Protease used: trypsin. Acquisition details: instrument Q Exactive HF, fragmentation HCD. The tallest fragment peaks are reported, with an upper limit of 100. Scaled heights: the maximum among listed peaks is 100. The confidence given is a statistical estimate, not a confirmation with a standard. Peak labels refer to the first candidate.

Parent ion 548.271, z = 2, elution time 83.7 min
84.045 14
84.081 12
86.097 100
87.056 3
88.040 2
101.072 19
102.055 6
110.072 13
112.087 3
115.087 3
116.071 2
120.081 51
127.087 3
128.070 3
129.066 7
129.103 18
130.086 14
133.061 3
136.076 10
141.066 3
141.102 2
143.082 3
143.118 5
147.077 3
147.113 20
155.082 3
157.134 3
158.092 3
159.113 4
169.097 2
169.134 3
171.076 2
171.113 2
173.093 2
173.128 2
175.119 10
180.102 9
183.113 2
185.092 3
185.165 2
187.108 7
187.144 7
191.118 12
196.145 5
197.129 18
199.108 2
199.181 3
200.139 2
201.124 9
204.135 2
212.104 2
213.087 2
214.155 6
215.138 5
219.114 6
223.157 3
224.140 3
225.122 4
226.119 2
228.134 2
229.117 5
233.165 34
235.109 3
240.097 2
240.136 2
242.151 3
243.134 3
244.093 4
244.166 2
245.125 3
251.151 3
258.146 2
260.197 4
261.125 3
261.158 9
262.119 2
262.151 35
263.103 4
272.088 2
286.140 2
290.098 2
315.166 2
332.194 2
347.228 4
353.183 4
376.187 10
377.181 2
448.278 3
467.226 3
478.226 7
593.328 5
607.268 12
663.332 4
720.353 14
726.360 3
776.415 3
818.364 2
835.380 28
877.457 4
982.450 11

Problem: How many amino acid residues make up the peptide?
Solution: 9 residues long.

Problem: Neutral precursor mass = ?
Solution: Taking the proton mass 1.00728 off the m/z and then multiplying by 2 gives 1094.527 Da.

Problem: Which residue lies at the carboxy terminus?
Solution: Arginine, written R.

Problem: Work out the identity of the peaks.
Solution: 86.097: immonium L/I; 120.081: immonium F; 262.151: y2; 233.165: a2; 835.380: y7; 720.353: y6; 84.045: immonium E-H2O; 607.268: y5; 982.450: y8; 376.187: b3; 175.119: y1; 201.124: int. DI-CO; 261.158: b2; 478.226: y4; 102.055: immonium E; 215.138: int. IE-CO; 229.117: int. DI; 225.122: int. IE-H2O; 263.103: int. FD; 245.125: y2-NH3; 158.092: y1-NH3; 112.087: immonium R-NH3; 235.109: int. FD-CO; 243.134: int. IE; 377.181: y3; 88.040: immonium D

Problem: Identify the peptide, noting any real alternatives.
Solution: IFDIETDSR
ID confidence: 0.99

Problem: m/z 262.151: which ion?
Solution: Ion y2 is the peak at m/z 262.151: the last 2 residues (SR), charge 1+.

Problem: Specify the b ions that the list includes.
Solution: b2 and b3.

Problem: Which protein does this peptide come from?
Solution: Probable manganese-transporting ATPase catp-8 (catp-8, P90747, Caenorhabditis elegans), residues 321 to 329.